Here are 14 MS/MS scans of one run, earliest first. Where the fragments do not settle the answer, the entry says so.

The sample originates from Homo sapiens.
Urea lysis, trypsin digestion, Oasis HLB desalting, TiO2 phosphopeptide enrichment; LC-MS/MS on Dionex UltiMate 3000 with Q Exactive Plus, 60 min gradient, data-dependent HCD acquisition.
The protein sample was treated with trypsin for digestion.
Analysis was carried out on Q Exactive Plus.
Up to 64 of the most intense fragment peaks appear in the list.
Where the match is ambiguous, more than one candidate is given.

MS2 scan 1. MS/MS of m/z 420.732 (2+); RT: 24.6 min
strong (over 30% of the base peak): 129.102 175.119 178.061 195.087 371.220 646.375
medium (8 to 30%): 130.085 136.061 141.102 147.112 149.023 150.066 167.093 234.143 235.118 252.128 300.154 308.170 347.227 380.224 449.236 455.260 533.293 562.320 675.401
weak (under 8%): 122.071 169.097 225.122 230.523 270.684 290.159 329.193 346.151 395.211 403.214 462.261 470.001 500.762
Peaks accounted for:
y1-H2O: 129.102
y1-NH3: 130.085
y1: 147.112
a2: 167.093
b2: 195.087
y2: 234.143
b3-H2O: 290.159
internal-GLE: 300.154
b3: 308.170
y5: 533.293
y6: 646.375
Sequence: HGIGLESK (0.45); alternatively another sequence or form (0.55)

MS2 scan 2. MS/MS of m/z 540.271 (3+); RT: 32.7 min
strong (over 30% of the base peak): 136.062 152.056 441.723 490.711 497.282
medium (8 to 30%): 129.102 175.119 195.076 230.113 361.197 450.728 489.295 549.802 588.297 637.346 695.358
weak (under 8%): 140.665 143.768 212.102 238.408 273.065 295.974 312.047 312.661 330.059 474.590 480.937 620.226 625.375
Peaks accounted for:
y1: 175.119
b2-H2O: 212.102
b2: 230.113
y10^2: 489.295
y5: 497.282
y6: 625.375
Sequence: TQASSS(ph)PAALKPPAGR (0.35); alternatively TQAS(ph)SSPAALKPPAGR (0.30); alternatively TQASS(ph)SPAALKPPAGR (0.15); alternatively another sequence or form (0.20)
The site of the modification is ambiguous.

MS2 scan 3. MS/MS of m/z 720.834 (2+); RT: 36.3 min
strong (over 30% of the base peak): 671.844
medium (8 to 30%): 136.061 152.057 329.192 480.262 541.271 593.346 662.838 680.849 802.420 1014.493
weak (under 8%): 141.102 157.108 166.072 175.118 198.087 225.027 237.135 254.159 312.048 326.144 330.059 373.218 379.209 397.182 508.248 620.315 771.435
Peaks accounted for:
y1-H2O: 157.108
y1: 175.118
b2-NH3: 237.135
b2: 254.159
y3: 329.192
y5: 541.271
b6: 620.315
prec-H3PO4^2: 671.844
b8-H3PO4: 802.420
b10-H3PO4: 1014.493
Sequence: RPPGPDLS(ph)PDGPR (0.90)

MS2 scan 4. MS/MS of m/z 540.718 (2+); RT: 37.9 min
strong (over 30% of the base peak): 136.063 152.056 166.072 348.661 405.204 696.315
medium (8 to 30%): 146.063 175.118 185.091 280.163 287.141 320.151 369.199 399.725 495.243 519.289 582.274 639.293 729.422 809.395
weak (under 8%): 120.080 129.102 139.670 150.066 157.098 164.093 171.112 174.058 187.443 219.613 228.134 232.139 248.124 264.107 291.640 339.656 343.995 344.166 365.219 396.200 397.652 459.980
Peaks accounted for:
a1: 146.063
internal-LG: 171.112
b1: 174.058
y1: 175.118
internal-LGG: 228.134
y2: 232.139
y5-H3PO4^2: 248.124
b2: 287.141
y6-H3PO4^2: 291.640
y7-H3PO4^2: 320.151
b3: 344.166
y8-H3PO4^2: 348.661
y3: 369.199
y8^2: 397.652
y9-H3PO4^2: 405.204
y5-H3PO4: 495.243
y6-H3PO4: 582.274
y7-H3PO4: 639.293
y8-H3PO4: 696.315
y9-H3PO4: 809.395
Sequence: (ac)-MLGGSGS(ph)HGR (0.98)

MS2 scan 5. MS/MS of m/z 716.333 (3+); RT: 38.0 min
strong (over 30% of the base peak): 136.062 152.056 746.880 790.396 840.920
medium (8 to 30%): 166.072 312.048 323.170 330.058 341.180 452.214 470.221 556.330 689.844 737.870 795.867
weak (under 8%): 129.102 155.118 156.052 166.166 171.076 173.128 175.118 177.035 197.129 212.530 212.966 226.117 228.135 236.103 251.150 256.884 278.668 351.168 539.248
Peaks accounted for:
y1: 175.118
internal-PQ: 226.117
y4^2: 278.668
b4-H2O: 351.168
b5-H2O: 452.214
b5: 470.221
b6-H2O: 539.248
y4: 556.330
y13-H3PO4^2: 746.880
y14-H3PO4^2: 790.396
y13^2: 795.867
y15-H3PO4^2: 840.920
Sequence: (pyro)-QGSITSPQANEQSVT(ph)PQRR (0.65); alternatively (pyro)-QGSITSPQANEQS(ph)VTPQRR (0.25)
The site of the modification is ambiguous.

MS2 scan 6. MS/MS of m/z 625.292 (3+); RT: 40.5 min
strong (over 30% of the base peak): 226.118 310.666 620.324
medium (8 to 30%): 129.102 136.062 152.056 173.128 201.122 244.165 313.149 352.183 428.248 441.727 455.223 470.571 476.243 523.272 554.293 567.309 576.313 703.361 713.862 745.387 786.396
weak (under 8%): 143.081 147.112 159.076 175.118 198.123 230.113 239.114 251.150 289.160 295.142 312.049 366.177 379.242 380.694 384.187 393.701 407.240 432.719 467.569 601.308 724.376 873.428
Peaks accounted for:
internal-AA: 143.081
internal-SA: 159.076
a2: 173.128
y1: 175.118
internal-PQ-CO: 198.123
b2: 201.122
internal-PQ: 226.118
internal-SAA: 230.113
y2: 289.160
y5^2: 310.666
internal-PQS: 313.149
y6-H3PO4^2: 352.183
internal-PQSA: 384.187
internal-PQSAA: 455.223
y4: 523.272
internal-PQSAAV: 554.293
y5: 620.324
y6-H3PO4: 703.361
Sequence: LSMPQSAAVSTT(ph)PPHNR (0.75); alternatively LSMPQSAAVS(ph)TTPPHNR (0.10); alternatively LSMPQS(ph)AAVSTTPPHNR (0.05); alternatively another sequence or form (0.10)
The site of the modification is ambiguous.

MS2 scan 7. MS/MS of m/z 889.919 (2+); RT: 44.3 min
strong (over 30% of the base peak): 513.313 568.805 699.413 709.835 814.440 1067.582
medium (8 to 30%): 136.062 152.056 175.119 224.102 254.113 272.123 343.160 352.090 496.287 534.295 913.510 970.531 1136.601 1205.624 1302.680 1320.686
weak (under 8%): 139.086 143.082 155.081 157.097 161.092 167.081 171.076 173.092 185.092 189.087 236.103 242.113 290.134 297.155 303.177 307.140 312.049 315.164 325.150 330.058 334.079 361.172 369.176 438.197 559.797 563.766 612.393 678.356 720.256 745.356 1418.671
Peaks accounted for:
internal-PG: 155.081
internal-GV: 157.097
a2: 161.092
internal-PS-H2O: 167.081
b2-H2O: 171.076
internal-TA: 173.092
y1: 175.119
internal-PS: 185.092
b2: 189.087
b3-H2O: 272.123
b3: 290.134
y2: 303.177
internal-PSS(ph)-H2O: 334.079
b4-H2O: 343.160
internal-PSS(ph): 352.090
b4: 361.172
internal-PGVD: 369.176
y4-NH3: 496.287
y4: 513.313
y10^2: 534.295
y11-H3PO4^2: 568.805
y6: 699.413
y13^2: 709.835
y14^2: 745.356
y7: 814.440
y8: 913.510
y9: 970.531
y10: 1067.582
y11-H3PO4: 1136.601
y13-H3PO4: 1320.686
y13: 1418.671
Sequence: TSTAPSS(ph)PGVDSVPLQR (0.98)

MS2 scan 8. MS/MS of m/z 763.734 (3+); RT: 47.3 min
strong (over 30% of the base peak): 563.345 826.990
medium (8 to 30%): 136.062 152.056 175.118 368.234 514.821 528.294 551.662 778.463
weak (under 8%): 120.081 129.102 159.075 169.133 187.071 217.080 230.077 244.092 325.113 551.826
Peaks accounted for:
a2: 159.075
y1: 175.118
b2: 187.071
y6^2: 368.234
y9^2: 514.821
internal-PPPHV: 528.294
y10^2: 563.345
y14^2: 778.463
y15^2: 826.990
Sequence: DASS(ph)PVPPPHVPPPVPPLRPR (0.65); alternatively DAS(ph)SPVPPPHVPPPVPPLRPR (0.20)
The site of the modification is ambiguous.

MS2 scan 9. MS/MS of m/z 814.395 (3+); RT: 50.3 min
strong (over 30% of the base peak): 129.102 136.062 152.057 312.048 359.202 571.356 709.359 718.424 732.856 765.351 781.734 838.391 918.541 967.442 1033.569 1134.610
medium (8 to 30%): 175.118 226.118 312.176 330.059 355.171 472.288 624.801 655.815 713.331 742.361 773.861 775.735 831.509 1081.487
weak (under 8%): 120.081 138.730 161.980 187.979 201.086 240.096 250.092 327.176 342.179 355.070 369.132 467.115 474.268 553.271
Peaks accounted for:
imm(F): 120.081
y1: 175.118
y3-NH3: 342.179
b3-H3PO4: 355.171
y3: 359.202
y4: 472.288
b5-H3PO4: 553.271
y5: 571.356
b12-H3PO4^2: 655.815
b7-H3PO4: 709.359
b13-H3PO4^2: 713.331
y6: 718.424
prec-H3PO4^3: 781.734
y7: 831.509
y8: 918.541
b9-H3PO4: 967.442
y9: 1033.569
b10-H3PO4: 1081.487
y10: 1134.610
Sequence: S(ph)REPTGVEENKTDSLFVLPSR (0.90); alternatively SREPT(ph)GVEENKTDSLFVLPSR (0.05)
The site of the modification is ambiguous.

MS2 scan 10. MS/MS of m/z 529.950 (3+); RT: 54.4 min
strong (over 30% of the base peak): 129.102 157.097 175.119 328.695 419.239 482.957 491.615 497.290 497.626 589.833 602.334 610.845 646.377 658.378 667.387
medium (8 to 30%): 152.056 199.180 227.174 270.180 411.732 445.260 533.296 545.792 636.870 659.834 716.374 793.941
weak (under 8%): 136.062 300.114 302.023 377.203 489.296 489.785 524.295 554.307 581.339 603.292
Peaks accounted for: nothing assigned
Sequence: unknown

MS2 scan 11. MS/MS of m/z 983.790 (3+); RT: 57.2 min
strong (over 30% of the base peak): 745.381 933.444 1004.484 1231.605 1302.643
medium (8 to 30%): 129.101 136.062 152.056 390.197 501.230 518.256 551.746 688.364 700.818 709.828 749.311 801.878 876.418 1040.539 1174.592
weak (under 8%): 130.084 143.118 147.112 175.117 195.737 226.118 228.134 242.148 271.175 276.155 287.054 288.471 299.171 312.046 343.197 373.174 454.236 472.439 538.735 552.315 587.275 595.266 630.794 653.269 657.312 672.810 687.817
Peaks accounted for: nothing assigned
Sequence: unknown

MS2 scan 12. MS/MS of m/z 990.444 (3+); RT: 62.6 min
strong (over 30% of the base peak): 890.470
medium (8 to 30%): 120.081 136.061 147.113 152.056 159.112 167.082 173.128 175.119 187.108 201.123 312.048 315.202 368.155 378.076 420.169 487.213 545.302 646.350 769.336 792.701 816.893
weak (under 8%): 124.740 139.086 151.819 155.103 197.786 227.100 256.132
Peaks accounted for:
imm(F): 120.081
a2: 173.128
y1: 175.119
b2: 201.123
y4: 545.302
y5: 646.350
y14^2: 816.893
y7: 890.470
Sequence: SLTTEC(cam)HLLDS(ph)PGLNC(cam)SNPFTQLER (0.60); alternatively SLTT(ph)EC(cam)HLLDSPGLNC(cam)SNPFTQLER (0.10); alternatively SLT(ph)TEC(cam)HLLDSPGLNC(cam)SNPFTQLER (0.10); alternatively another sequence or form (0.20)
The site of the modification is ambiguous.

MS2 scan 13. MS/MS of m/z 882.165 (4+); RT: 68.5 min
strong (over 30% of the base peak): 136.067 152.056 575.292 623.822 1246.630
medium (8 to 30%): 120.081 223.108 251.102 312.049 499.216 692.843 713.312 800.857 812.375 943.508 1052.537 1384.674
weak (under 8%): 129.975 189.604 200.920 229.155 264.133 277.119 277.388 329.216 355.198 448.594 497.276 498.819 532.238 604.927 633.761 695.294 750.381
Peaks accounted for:
imm(F): 120.081
a2: 223.108
b2: 251.102
internal-FE: 277.119
b5-H2O: 532.238
y10^2: 575.292
y11^2: 623.822
b6-H2O: 695.294
b6: 713.312
b7: 812.375
y9: 1052.537
y11: 1246.630
Sequence: SYIEGYVPS(ph)QADVAVFEAVSSPPPADLC(cam)HALR (0.25); alternatively SYIEGYVPSQADVAVFEAVSS(ph)PPPADLC(cam)HALR (0.25); alternatively SYIEGYVPSQADVAVFEAVS(ph)SPPPADLC(cam)HALR (0.10); alternatively another sequence or form (0.40)
The site of the modification is ambiguous.

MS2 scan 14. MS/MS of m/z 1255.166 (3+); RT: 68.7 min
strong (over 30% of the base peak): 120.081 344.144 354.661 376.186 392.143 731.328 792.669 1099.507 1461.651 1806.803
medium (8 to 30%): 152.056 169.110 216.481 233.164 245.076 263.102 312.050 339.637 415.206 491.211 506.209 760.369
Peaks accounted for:
imm(F): 120.081
a2: 233.164
internal-DE: 245.076
internal-FD: 263.102
internal-DEV: 344.144
b3: 376.186
internal-FDE: 392.143
internal-FDEV: 491.211
y4: 506.209
y13^2: 731.328
y20-H3PO4^2: 1099.507
y13: 1461.651
y16: 1806.803
Sequence: IFDEVMGC(cam)FSDS(ph)PPQS(ph)PTFPEAGHTSLYDEDK (0.45); alternatively IFDEVMGC(cam)FS(ph)DSPPQS(ph)PTFPEAGHTSLYDEDK (0.10); alternatively another sequence or form (0.45)
The site of the modification is ambiguous.